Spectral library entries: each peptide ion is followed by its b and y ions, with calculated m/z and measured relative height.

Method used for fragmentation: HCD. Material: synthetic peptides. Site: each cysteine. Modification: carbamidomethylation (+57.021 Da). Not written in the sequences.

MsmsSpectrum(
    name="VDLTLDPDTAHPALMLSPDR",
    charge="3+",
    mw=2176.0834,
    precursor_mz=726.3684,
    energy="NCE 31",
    masses=[175.119,215.103,328.187,387.199,416.223,451.742,500.268,542.318,568.798,587.315,604.316,654.840,657.345,718.355,754.398,760.880,818.393,869.425,874.935,925.459,944.480,970.473,982.001,999.529,1136.588,1207.625,1520.753,1748.864],
    heights=[0.54,0.32,0.23,0.16,0.04,0.01,0.08,0.01,0.07,0.08,0.06,0.15,0.07,0.05,0.04,1.00,0.28,0.02,0.09,0.31,0.07,0.01,0.03,0.46,0.09,0.08,0.04,0.01],
    ann=["y(1)","b(2)","b(3)","y(3)","y(7)(2+)","y(8)(2+)","y(9)(2+)","b(5)","y(10)(2+)","y(5)","y(11)(2+)","y(12)(2+)","b(6)","y(6)","b(7)","y(14)(2+)","y(15)(2+)","b(8)","y(16)(2+)","y(17)(2+)","b(18)(2+)","b(9)","y(18)(2+)","y(9)","y(10)","y(11)","y(14)","y(16)"]
)

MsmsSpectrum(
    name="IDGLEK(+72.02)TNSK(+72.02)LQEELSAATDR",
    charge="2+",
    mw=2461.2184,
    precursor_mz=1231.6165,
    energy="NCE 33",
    masses=[175.119,229.118,286.140,290.146,391.194,462.231,533.268,620.300,733.384,862.427,991.469,1119.528,1232.612,1432.728,1519.760,1633.803,1734.850,1934.967],
    heights=[0.91,0.22,0.68,0.17,0.50,0.56,0.38,0.89,0.45,0.49,0.70,0.83,1.00,0.42,0.58,0.76,0.47,0.23],
    ann=["y(1)","b(2)","b(3)","y(2)","y(3)","y(4)","y(5)","y(6)","y(7)","y(8)","y(9)","y(10)","y(11)","y(12)","y(13)","y(14)","y(15)","y(16)"]
)

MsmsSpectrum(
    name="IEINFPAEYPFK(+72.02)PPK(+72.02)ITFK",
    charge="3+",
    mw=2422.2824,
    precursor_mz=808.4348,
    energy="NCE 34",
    masses=[147.113,243.134,294.181,356.218,395.229,451.771,508.313,617.329,708.429,805.482,902.535,914.462,958.496,1077.525,1102.651,1249.719,1346.772],
    heights=[0.08,0.19,0.04,0.03,0.17,0.14,0.17,0.07,0.04,0.15,1.00,0.05,0.03,0.06,0.07,0.03,0.08],
    ann=["y(1)","b(2)","y(2)","b(3)","y(3)","y(7)(2+)","y(4)","b(5)","y(5)","y(6)","y(7)","b(8)","b(15)(2+)","b(9)","y(8)","y(9)","y(10)"]
)

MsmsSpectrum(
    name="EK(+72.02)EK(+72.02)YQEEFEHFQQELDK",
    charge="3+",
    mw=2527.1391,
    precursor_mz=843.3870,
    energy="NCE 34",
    masses=[147.113,262.140,330.166,375.224,459.209,504.266,522.759,632.325,725.336,760.384,789.857,853.886,907.452,935.418,1035.476,1044.511,1099.997,1173.553,1320.622,1449.664,1578.707],
    heights=[0.62,0.60,0.85,0.39,0.21,0.27,0.14,0.16,0.20,0.26,0.15,0.21,0.57,1.00,0.17,0.65,0.28,0.40,0.36,0.23,0.28],
    ann=["y(1)","y(2)","b(2)","y(3)","b(3)","y(4)","y(8)(2+)","y(5)","y(11)(2+)","y(6)","y(12)(2+)","y(13)(2+)","y(7)","y(14)(2+)","y(15)(2+)","y(8)","y(16)(2+)","y(9)","y(10)","y(11)","y(12)"]
)

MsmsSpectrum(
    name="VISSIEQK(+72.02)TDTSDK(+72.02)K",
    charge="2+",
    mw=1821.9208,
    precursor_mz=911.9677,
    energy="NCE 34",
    masses=[147.113,213.160,300.192,347.229,387.224,462.256,479.266,500.308,533.767,549.288,650.336,757.409,765.362,866.410,957.525,1066.526,1194.585,1323.627,1436.712,1523.744,1610.776],
    heights=[0.14,0.81,0.16,0.87,0.20,0.19,0.04,0.05,0.03,0.38,0.60,0.04,0.47,1.00,0.03,0.64,0.36,0.90,0.19,0.17,0.50],
    ann=["y(1)","b(2)","b(3)","y(2)","b(4)","y(3)","b(8)(2+)","b(5)","y(8)(2+)","y(4)","y(5)","b(7)","y(6)","y(7)","b(8)","y(8)","y(9)","y(10)","y(11)","y(12)","y(13)"]
)

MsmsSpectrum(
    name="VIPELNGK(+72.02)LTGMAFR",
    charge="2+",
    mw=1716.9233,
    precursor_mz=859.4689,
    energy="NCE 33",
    masses=[175.119,213.160,322.187,393.224,439.255,524.265,581.286,682.334,795.418,995.534,1052.556,1505.778],
    heights=[0.25,0.10,0.09,0.13,0.02,0.05,0.31,0.64,0.69,0.18,1.00,0.03],
    ann=["y(1)","b(2)","y(2)","y(3)","b(4)","y(4)","y(5)","y(6)","y(7)","y(8)","y(9)","y(13)"]
)